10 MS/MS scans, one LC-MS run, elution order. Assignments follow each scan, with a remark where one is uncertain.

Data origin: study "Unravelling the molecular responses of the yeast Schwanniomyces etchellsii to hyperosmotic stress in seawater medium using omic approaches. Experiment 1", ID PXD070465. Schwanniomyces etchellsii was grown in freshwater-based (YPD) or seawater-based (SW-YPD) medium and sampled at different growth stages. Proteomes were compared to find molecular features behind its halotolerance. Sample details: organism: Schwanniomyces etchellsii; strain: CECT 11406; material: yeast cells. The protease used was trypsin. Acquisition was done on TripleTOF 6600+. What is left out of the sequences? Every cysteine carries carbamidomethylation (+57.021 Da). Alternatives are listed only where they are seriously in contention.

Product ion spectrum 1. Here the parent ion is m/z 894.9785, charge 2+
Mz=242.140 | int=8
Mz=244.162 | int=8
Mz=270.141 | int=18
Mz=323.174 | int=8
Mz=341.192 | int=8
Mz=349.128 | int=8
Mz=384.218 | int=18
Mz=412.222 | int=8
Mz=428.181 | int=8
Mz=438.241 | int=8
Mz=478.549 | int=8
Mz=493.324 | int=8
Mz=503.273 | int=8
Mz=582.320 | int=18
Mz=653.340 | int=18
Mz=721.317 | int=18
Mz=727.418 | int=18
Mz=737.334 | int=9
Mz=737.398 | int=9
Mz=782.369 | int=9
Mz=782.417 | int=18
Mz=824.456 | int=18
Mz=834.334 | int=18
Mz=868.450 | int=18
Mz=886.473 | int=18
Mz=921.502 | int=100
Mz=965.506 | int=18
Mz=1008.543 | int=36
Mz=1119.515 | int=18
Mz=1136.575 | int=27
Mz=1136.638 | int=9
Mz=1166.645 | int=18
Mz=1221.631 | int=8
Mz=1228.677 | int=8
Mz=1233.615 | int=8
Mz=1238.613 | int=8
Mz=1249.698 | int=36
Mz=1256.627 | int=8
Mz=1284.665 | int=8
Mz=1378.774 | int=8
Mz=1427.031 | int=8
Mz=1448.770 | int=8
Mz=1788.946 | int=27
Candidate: APTAAQLQSPPPPPSTTK (fairly confident)
Calculated mass: 1787.9418 Da
Matched intensity: 54%
Bond coverage: 8 of 17
Measured neutral mass: 1787.942 Da
Stretches of unproven order: A1-T3, P11-K18
What each peak is: {"b3": 270.141, "b4-H2O": 323.174, "b5": 412.222, "int(PTAAQL)": 582.320, "y8": 824.456, "b9": 868.450, "precursor-NH3++": 886.473, "y9": 921.502, "b10": 965.506, "y10": 1008.543, "y11": 1136.575, "y12": 1249.698, "y14": 1448.770, "precursor": 1788.946}

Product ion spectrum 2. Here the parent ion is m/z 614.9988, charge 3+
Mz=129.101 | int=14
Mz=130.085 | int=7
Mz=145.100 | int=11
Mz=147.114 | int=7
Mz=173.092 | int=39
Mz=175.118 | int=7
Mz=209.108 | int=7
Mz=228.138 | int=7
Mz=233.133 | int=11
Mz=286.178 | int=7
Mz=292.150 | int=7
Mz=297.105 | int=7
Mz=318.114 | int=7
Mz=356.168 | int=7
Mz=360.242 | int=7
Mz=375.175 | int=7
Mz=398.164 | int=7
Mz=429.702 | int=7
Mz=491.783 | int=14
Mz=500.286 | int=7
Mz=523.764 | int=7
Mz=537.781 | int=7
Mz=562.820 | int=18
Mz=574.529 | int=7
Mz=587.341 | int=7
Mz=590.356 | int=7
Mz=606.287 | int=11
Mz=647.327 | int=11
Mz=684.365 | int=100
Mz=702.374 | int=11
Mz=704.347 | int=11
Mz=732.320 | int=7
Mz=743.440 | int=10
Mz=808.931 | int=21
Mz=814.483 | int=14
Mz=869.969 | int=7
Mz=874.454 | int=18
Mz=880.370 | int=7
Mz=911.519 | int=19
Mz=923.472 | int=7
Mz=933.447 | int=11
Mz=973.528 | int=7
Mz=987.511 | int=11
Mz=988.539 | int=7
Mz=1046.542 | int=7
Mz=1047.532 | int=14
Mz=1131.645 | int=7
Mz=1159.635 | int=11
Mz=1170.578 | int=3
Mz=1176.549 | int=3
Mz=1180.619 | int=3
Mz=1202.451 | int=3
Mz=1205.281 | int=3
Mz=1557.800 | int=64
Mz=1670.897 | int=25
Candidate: TAIPGHVQQGGLPSPIDR (fairly confident)
Calculated mass: 1841.9748 Da
Matched intensity: 45%
Bond coverage: 7 of 17
Measured neutral mass: 1841.975 Da
Stretches of unproven order: T1-A2, P4-G5, H6-G11, P13-S14, P15-D17
What each peak is: {"a2": 145.100, "b2": 173.092, "y1": 175.118, "b3": 286.178, "y4": 500.286, "b11++": 523.764, "int(PGHVQQ)": 647.327, "y6": 684.365, "y13++": 702.374, "b11": 1046.542, "b12": 1159.635, "y15": 1557.800, "y16": 1670.897}

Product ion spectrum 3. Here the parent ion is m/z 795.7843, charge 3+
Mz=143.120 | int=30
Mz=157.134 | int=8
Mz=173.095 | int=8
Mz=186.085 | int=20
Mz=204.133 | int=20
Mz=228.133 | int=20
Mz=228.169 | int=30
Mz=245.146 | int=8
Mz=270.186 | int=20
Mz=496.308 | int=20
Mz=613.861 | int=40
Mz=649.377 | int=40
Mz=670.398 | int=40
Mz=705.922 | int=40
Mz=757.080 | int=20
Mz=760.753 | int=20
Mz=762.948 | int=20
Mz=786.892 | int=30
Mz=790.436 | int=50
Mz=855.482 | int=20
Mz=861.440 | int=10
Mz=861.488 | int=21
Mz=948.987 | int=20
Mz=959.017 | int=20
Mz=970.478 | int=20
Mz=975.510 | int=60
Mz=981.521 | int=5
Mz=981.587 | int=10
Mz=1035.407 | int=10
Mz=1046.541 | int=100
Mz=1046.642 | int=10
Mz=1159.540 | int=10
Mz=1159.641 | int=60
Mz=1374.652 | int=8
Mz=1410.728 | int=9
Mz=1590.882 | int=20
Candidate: VKQLEKVSSNIIANATQSDIVK (fairly confident)
Calculated mass: 2384.3275 Da
Matched intensity: 55%
Bond coverage: 7 of 21
Measured neutral mass: 2384.331 Da
Stretches of unproven order: V1-K2, Q3-L4, E5-I11, T16-K22
What each peak is: {"int(NI)": 228.133, "b2": 228.169, "b11++": 613.861, "b12++": 670.398, "b13++": 705.922, "b14++": 762.948, "y7": 790.436, "y18++": 959.017, "y9": 975.510, "b9-H2O": 981.587, "y10": 1046.541, "y11": 1159.641}

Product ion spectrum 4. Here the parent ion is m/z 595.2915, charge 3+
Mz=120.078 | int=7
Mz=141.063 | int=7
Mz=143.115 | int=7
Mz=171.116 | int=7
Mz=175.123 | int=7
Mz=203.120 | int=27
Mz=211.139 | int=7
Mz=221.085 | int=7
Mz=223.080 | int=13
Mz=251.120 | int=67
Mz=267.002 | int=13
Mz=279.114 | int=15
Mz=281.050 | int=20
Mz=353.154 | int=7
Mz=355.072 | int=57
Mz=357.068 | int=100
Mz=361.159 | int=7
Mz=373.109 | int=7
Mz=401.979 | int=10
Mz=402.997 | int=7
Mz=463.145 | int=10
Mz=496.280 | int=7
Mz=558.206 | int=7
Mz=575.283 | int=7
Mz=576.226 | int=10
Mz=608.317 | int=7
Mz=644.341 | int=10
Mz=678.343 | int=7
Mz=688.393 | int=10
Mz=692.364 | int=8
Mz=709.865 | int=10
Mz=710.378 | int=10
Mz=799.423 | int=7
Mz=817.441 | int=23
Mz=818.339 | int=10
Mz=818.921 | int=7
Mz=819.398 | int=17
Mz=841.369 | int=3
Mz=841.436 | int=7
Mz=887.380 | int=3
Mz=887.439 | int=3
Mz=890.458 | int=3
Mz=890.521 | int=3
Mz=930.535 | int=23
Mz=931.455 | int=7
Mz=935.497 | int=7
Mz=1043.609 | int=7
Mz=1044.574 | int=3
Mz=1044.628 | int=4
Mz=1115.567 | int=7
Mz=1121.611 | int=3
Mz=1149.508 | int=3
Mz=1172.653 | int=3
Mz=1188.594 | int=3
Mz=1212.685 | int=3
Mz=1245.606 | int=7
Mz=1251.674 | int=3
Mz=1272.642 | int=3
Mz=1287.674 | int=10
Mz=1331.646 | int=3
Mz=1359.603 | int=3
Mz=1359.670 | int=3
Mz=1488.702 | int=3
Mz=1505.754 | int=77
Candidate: FMSMDEIIELGKENK (confident)
Calculated mass: 1782.8532 Da
Matched intensity: 35%
Bond coverage: 8 of 14
Measured neutral mass: 1782.853 Da
Stretches of unproven order: F1-M2, L10-K15
What each peak is: {"immonium F": 120.078, "a2": 251.120, "b2": 279.114, "y11++": 644.341, "y6": 688.393, "y12++": 709.865, "y7-H2O": 799.423, "y7": 817.441, "y8": 930.535, "y9": 1043.609, "y10": 1172.653, "y11": 1287.674, "y13-NH3": 1488.702, "y13": 1505.754}

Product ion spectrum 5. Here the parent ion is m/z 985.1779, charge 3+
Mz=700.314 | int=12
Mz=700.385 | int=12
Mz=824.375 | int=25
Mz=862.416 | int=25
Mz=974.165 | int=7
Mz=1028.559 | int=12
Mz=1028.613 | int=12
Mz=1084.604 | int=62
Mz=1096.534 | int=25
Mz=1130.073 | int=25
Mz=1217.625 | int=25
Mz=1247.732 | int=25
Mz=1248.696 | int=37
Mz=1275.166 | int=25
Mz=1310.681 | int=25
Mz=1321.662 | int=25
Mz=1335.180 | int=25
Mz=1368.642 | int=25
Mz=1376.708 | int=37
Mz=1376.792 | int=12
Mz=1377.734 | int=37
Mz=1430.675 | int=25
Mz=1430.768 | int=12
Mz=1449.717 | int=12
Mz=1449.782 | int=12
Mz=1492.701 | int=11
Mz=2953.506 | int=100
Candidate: NVAHCLEAAEILQKEYGVNAEVINLR (tentative)
Measured neutral mass: 2952.512 Da
What each peak is: {"b7": 824.375, "y10": 1084.604, "b12": 1321.662, "y23++": 1335.180, "y12": 1376.708, "b13": 1449.717, "precursor": 2953.506}

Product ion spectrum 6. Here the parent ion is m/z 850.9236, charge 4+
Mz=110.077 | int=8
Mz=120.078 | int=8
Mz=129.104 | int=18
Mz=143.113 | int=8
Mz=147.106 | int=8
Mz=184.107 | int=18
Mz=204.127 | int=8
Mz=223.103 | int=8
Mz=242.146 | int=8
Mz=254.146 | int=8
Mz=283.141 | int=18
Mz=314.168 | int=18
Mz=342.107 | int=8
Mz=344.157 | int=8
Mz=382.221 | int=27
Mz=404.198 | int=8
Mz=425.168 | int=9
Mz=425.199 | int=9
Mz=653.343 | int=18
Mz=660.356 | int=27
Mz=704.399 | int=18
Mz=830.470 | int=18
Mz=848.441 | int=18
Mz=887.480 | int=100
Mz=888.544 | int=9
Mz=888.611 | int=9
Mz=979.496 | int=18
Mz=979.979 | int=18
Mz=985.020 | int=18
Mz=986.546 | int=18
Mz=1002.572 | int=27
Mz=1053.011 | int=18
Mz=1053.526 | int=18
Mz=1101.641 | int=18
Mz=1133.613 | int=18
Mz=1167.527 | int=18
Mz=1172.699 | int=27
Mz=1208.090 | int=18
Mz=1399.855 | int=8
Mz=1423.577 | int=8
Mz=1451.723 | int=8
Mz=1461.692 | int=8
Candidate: SFKEVLEGKYDHLPENAFYM[Oxidation]VGGIEDVVAK (tentative)
Measured neutral mass: 3399.665 Da
What each peak is: {"immonium F": 120.078, "y1-H2O": 129.104, "y6": 660.356, "b6": 704.399, "y8": 830.470, "y9": 887.480, "b17++": 979.496, "y10": 986.546, "b18++": 1053.011, "b20++": 1208.090}

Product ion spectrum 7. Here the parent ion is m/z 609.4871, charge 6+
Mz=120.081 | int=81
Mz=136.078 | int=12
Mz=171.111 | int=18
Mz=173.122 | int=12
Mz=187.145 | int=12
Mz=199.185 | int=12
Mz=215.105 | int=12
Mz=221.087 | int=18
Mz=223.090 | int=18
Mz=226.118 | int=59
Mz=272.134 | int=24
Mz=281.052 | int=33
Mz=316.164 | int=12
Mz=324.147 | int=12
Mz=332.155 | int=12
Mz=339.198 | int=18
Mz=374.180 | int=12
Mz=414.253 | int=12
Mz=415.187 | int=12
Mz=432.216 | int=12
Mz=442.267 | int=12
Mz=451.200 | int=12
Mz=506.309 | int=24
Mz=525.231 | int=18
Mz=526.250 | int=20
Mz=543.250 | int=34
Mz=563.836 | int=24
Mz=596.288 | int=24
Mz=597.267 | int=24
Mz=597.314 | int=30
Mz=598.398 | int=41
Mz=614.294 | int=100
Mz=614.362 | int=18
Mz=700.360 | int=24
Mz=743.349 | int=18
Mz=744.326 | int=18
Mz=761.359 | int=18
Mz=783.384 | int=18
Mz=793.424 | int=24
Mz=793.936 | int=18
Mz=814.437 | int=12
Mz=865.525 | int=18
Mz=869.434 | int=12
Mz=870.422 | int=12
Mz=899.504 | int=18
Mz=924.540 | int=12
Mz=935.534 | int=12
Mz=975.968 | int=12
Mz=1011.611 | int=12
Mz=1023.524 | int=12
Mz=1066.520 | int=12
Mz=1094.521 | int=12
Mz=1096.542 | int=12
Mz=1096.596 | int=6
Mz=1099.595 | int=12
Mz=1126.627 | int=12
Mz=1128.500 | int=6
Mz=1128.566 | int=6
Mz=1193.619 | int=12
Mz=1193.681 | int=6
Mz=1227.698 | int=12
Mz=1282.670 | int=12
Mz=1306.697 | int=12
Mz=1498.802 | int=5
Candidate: QATGGQAFPQLVFDHWAVLSGDVTDPTSKPGIIAK (fairly confident)
Calculated mass: 3650.8733 Da
Matched intensity: 54%
Bond coverage: 12 of 34
Measured neutral mass: 3650.879 Da
Stretches of unproven order: Q1-G5, P9-D14, H15-A17, V18-L19, G21-V23, P26-K29, P30-K35
What each peak is: {"immonium F": 120.081, "int(AV)": 171.111, "int(PQ)": 226.118, "int(AFP)": 316.164, "int(HW)": 324.147, "b5": 415.187, "y10++": 506.309, "b6-H2O": 525.231, "b6": 543.250, "y11++": 563.836, "b7-H2O": 596.288, "b7-NH3": 597.267, "y6": 598.398, "b7": 614.294, "y12++": 614.362, "b8-H2O": 743.349, "b8-NH3": 744.326, "b8": 761.359, "y16++": 793.424, "y18++": 899.504, "y10": 1011.611, "y21++": 1096.596, "y11": 1126.627, "y12": 1227.698, "y15": 1498.802}

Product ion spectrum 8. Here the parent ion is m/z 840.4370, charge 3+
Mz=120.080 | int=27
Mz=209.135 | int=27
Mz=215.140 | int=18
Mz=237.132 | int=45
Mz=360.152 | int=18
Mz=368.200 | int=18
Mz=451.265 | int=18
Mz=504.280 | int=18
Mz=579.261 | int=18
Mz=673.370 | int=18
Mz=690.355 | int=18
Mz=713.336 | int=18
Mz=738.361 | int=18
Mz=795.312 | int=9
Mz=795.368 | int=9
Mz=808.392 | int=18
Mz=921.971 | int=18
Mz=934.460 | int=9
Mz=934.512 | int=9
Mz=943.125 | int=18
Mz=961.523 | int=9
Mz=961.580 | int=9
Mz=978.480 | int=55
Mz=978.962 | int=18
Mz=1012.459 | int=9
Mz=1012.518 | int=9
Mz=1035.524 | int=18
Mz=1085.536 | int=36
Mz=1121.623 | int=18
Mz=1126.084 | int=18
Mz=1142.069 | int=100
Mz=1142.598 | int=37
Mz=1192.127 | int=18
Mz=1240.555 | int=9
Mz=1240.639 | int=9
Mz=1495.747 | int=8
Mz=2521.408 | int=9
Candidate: HVLTILTDMSSYADALREVSAAR (tentative)
Measured neutral mass: 2518.289 Da
What each peak is: {"a2": 209.135, "b2": 237.132, "b4": 451.265, "y18++": 978.480, "y20++": 1085.536, "y21++": 1142.069, "y14": 1495.747}

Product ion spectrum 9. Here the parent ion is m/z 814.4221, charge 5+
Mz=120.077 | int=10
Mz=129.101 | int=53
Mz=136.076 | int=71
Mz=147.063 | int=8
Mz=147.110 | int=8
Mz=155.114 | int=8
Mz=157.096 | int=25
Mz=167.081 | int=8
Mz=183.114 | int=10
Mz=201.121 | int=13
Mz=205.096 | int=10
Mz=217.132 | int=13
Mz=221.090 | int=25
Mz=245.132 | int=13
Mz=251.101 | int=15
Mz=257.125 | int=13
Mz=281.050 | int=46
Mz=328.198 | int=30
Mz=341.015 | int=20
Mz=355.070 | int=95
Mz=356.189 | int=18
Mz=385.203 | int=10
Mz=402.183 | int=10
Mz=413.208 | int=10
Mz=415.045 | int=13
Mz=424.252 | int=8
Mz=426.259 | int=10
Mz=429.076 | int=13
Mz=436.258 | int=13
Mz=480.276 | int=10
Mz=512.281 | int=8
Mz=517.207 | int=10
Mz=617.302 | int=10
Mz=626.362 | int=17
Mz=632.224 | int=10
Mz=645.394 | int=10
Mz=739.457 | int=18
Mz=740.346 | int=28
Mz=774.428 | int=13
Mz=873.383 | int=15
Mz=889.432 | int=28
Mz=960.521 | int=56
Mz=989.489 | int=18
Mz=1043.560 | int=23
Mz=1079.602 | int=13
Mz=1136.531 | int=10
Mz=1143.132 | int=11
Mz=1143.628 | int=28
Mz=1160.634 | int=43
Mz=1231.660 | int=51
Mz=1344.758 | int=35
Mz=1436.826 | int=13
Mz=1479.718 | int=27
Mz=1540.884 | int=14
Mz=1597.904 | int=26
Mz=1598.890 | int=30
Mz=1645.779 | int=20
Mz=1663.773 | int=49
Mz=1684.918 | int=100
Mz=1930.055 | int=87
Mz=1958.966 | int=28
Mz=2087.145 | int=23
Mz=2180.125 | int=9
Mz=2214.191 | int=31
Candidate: THYDDLQSKPFFPSLLSYMLSGPVLATVWEGKDVVK (fairly confident)
Calculated mass: 4067.0754 Da
Matched intensity: 46%
Bond coverage: 16 of 35
Measured neutral mass: 4067.074 Da
Stretches of unproven order: T1-Y3, L6-Q7, S8-F12, P13-S14, L15-L20, P23-V24, T27-V28, G31-V35
What each peak is: {"y1-H2O": 129.101, "immonium Y": 136.076, "y1": 147.110, "int(ML)": 245.132, "int(SY)": 251.101, "b3": 402.183, "b4": 517.207, "b5": 632.224, "y6": 645.394, "b12++": 740.346, "y7": 774.428, "b7": 873.383, "y8": 960.521, "y10": 1160.634, "y11": 1231.660, "y12": 1344.758, "b12": 1479.718, "y14": 1540.884, "y15": 1597.904, "b14-H2O": 1645.779, "b14": 1663.773, "y16": 1684.918, "b17-H2O": 1958.966}
Probable second peptide in the scan: GVAGAGVISMYDQLQVILFGKKF, charge 3, m/z 814.45; its peaks: b2 157.096, b7 512.281, y6 739.457, y13 1598.890, y16 1930.055, y20 2214.191

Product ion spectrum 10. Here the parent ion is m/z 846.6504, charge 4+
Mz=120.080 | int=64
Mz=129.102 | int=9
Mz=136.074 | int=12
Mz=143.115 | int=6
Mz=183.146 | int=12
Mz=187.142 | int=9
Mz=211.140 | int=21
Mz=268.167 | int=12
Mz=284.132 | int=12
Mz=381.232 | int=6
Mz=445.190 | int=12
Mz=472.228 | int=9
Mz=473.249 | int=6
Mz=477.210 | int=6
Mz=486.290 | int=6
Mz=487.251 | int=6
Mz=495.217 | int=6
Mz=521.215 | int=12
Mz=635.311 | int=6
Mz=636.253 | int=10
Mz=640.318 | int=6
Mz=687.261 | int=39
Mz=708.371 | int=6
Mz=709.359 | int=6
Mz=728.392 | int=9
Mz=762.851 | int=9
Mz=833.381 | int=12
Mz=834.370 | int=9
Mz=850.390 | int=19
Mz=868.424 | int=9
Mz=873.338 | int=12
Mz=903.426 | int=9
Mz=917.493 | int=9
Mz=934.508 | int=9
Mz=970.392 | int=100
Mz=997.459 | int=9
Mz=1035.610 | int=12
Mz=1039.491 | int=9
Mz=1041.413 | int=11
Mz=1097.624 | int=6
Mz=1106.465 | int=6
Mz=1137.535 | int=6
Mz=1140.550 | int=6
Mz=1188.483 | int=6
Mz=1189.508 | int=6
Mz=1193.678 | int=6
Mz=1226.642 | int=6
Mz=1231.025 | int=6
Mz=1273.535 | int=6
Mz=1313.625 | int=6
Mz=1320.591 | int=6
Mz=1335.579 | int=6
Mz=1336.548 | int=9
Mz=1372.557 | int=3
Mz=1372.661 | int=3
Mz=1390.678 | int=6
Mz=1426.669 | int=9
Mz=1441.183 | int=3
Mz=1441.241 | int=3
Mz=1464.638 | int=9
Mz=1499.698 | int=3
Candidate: LTAADYQSFIDSNPLVLAEFFAPWCGYCK (fairly confident)
Calculated mass: 3382.5679 Da
Matched intensity: 52%
Bond coverage: 11 of 28
Measured neutral mass: 3382.572 Da
Stretches of unproven order: L1-Y6, Q7-S8, D11-N13, P14-E19, C25-K29
What each peak is: {"immonium F": 120.080, "y1-H2O": 129.102, "immonium Y": 136.074, "a2": 187.142, "b3-H2O": 268.167, "y8++": 521.215, "b6": 635.311, "y5": 687.261, "b8-NH3": 833.381, "b8": 850.390, "y6": 873.338, "y7": 970.392, "b9": 997.459, "y8": 1041.413, "y19++": 1137.535, "y9": 1188.483, "y10": 1335.579, "b13": 1426.669}